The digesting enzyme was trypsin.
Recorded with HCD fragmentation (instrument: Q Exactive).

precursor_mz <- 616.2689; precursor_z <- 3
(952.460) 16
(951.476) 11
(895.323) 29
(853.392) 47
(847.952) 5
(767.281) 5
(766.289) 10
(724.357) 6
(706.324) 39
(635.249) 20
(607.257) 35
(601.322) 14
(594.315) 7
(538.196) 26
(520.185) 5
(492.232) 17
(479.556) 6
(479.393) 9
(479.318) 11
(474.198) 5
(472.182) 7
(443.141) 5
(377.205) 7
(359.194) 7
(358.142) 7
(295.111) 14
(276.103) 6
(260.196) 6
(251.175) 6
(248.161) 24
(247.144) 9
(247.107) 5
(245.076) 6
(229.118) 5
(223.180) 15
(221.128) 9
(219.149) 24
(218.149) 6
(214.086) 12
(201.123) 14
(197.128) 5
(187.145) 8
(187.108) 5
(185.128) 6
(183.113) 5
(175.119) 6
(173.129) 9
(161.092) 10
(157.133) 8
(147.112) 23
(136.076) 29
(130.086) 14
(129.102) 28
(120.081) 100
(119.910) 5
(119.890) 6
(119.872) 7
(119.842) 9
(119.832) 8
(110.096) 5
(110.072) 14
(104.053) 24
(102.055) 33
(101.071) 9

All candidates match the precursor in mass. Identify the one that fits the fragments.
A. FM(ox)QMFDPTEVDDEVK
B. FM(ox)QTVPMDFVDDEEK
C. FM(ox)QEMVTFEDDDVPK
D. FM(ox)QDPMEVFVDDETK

D fits best. Count the b and y ions that match: 2 for A, 3 for B, 2 for C and 13 for D.

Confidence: almost certain
Annotation:
| m/z | ion |
|---|---|
| 120.081 | F immonium |
| 853.392 | y7+ |
| 706.324 | y6+ |
| 607.257 | y5+ |
| 102.055 | E immonium |
| 895.323 | b7+ |
| 129.102 | y1-H2O+ |
| 538.196 | b4+ |
| 104.053 | M immonium |
| 248.161 | y2+ |
| 219.149 | internal VF-CO |
| 147.112 | y1+ |
| 635.249 | b5+ |
| 492.232 | y4+ |
| 952.460 | y8+ |
| 130.086 | y1-NH3+ |
| 295.111 | b2+ |
| 201.123 | internal EV-CO |
| 766.289 | b6+ |
| 247.144 | internal VF |
| 101.071 | Q immonium |
| 377.205 | y3+ |
| 358.142 | internal PME |
| 359.194 | y3-H2O+ |
| 245.076 | internal DE |
| 276.103 | internal M(ox)Q |
| 474.198 | b4-CH4SO+ |
| 520.185 | b4-H2O+ |
| 229.118 | internal EV |